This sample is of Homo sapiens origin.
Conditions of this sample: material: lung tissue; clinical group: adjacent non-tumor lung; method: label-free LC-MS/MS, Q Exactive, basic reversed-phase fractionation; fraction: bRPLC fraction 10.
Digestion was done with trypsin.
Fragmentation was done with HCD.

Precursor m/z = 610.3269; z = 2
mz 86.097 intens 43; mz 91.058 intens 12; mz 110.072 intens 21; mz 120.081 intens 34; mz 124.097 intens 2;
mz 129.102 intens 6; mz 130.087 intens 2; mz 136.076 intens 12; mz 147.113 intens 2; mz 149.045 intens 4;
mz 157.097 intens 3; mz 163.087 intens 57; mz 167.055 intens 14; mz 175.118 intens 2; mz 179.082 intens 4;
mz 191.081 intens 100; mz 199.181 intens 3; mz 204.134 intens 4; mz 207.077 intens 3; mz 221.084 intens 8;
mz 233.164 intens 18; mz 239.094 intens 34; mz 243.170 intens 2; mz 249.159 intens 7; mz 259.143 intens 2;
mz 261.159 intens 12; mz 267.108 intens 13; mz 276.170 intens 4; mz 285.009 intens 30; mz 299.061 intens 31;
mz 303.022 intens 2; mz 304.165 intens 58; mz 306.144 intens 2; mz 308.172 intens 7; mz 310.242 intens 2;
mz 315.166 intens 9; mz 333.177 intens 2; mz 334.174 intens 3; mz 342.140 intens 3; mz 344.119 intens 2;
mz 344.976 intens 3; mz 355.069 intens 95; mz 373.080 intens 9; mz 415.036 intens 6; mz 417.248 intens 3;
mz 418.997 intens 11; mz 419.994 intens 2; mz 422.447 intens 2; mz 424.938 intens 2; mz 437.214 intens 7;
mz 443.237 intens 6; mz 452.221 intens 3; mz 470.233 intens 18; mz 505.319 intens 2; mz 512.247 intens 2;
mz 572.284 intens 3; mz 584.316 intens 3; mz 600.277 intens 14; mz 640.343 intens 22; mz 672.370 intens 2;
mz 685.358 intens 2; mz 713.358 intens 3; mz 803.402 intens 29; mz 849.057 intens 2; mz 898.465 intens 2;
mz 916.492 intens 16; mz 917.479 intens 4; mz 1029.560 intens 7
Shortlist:
1. (+43.01)-FLLYGLHEGK 0.99
Modified residues: carbamylation on the N-terminus | Backbone bonds with an ion: 8 of 9 | Precursor neutral mass: 1218.639 Da | Stretches of unproven order: G5-L6
Peak annotations: 86.097 immonium L/I, 110.072 immonium H, 120.081 immonium F, 129.102 y1-H2O+, 130.087 y1-NH3+, 136.076 immonium Y, 147.113 y1+, 163.087 a1+, 191.081 b1+, 204.134 y2+, 267.108 int. HE, 276.170 a2+, 304.165 b2+, 308.172 int. GLH, 315.166 y3-H2O+, 333.177 y3+, 334.174 int. LYG, 417.248 b3+, 437.214 int. GLHE, 452.221 y4-H2O+, 470.233 y4+, 640.343 y6+, 803.402 y7+, 898.465 y8-H2O+, 916.492 y8+, 1029.560 y9+